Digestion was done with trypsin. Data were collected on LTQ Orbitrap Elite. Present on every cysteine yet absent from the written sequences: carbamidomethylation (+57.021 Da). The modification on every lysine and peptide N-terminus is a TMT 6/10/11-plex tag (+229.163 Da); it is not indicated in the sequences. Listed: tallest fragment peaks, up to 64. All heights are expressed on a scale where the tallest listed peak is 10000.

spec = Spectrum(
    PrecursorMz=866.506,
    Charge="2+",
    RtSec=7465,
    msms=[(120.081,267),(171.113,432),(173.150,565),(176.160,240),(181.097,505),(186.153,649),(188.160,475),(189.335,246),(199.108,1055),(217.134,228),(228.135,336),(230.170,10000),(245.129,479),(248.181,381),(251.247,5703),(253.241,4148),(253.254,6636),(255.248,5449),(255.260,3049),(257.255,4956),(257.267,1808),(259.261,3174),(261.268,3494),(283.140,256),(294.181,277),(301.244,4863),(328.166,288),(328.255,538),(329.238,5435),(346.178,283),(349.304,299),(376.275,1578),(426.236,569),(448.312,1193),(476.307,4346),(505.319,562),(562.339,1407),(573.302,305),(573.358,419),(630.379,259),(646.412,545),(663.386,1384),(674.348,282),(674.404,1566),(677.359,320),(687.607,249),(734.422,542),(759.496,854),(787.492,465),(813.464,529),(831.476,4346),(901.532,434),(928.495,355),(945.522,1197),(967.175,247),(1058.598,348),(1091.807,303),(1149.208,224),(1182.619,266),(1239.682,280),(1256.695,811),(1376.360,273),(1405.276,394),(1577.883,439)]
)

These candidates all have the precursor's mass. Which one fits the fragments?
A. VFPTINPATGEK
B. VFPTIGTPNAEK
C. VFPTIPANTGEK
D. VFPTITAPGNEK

Chosen: A (VFPTINPATGEK).

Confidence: very high, 99%
What each peak is: 120.081: imm F, 230.170: cleaved tag, 283.140: internal-NPA, 301.244: a1, 328.166: internal-FPT-H2O, 329.238: b1, 346.178: internal-FPT, 376.275: y1, 426.236: internal-PTIN, 448.312: a2, 476.307: b2, 505.319: y2, 562.339: y3, 573.358: b3, 646.412: a4, 663.386: y4, 674.404: b4, 734.422: y5, 759.496: a5, 787.492: b5, 813.464: y6-H2O, 831.476: y6, 901.532: b6, 928.495: y7-NH3, 945.522: y7, 1058.598: y8, 1239.682: y10-NH3, 1256.695: y10